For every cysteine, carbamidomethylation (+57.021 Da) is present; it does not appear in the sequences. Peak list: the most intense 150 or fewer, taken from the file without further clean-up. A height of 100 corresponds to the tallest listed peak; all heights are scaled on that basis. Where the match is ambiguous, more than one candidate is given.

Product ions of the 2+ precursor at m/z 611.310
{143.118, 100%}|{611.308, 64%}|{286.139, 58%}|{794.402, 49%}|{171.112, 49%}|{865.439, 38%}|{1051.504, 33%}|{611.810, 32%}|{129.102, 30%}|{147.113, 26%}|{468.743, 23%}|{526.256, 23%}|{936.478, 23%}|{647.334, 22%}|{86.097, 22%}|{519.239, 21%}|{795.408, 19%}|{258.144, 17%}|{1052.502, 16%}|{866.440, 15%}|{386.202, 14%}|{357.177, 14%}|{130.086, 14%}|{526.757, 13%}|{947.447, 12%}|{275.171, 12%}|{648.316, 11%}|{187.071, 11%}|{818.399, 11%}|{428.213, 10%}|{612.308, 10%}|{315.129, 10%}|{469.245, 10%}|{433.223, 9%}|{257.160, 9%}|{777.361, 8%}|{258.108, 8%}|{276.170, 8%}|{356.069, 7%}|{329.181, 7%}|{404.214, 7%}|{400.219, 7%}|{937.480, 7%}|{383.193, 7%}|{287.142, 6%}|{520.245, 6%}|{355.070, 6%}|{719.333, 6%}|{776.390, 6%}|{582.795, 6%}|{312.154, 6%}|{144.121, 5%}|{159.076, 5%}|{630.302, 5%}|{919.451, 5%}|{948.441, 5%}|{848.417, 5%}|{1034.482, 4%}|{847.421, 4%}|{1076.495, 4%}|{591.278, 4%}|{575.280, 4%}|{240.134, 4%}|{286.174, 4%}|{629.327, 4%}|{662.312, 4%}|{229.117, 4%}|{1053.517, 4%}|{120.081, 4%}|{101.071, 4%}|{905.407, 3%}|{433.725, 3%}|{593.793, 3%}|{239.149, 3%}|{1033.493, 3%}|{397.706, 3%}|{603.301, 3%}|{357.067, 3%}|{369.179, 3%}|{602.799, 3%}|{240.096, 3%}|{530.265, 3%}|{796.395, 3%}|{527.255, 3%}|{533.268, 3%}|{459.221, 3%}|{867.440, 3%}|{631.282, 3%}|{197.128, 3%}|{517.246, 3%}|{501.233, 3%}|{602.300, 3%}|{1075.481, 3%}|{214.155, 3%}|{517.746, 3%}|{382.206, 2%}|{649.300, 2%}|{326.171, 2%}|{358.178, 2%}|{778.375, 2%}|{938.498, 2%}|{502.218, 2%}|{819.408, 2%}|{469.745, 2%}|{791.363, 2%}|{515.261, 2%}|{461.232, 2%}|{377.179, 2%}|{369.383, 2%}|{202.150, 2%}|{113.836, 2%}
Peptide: GLDAAFKDEQK (very strong, 99%)
Mods: none
Elemental formula: C53H84N14O19
Theoretical neutral mass: 1220.6037 Da
Intensity explained: 86%
Cleavages seen: 10 of 10
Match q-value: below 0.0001
Protein: Electron carrier protein (BATR1942_02915, A0ABN3Z7X8)
Protein positions: 93-103
Precursor neutral mass: 1220.605 Da
Residues the ladder does not order: none
Ions assigned: 86.10 immonium L/I, 101.07 immonium Q, 120.08 immonium F, 129.10 y1-H2O, 130.09 y1-NH3, 143.12 a2, 144.12 a2 13C, 147.11 y1, 159.08 internal DA-CO, 171.11 b2, 187.07 internal DA, 229.12 internal LD, 240.10 internal EQ-H2O, 257.16 y2-H2O, 258.11 internal EQ, 258.14 a3, 275.17 y2, 276.17 internal FK, 286.14 b3, 287.14 b3 13C, 329.18 a4, 357.18 b4, 358.18 b4 13C, 386.20 y3-H2O, 397.71 y6^2+, 400.22 a5, 404.21 y3, 428.21 b5, 433.22 y7^2+, 433.73 y7^2+ 13C, 468.74 y8^2+, 469.25 y8^2+ 13C, 469.75 y8^2+ 13C2, 501.23 y4-H2O, 502.22 y4-NH3, 517.25 y9-H2O^2+, 517.75 y9-H2O^2+ 13C, 519.24 y4, 520.25 y4 13C, 526.26 y9^2+, 526.76 y9^2+ 13C, 527.26 y9^2+ 13C2, 575.28 b6, 582.80 y10^2+, 602.30 parent-H2O^2+, 602.80 parent-NH3^2+, 603.30 parent-NH3^2+ 13C, 611.31 parent^2+, 611.81 parent^2+ 13C, 612.31 parent^2+ 13C2, 629.33 y5-H2O, 630.30 y5-NH3, 647.33 y5, 776.39 y6-H2O, 794.40 y6, 795.41 y6 13C, 818.40 b8, 819.41 b8 13C, 848.42 y7-NH3, 865.44 y7, 866.44 y7 13C, 867.44 y7 13C2, 919.45 y8-NH3, 936.48 y8, 937.48 y8 13C, 947.45 b9, 1033.49 y9-H2O, 1034.48 y9-NH3, 1051.50 y9, 1052.50 y9 13C

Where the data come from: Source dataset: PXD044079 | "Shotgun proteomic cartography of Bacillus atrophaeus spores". This sample is of Bacillus atrophaeus ATCC 9372 origin. The proteins were cleaved with trypsin. Data acquired on Q Exactive HF.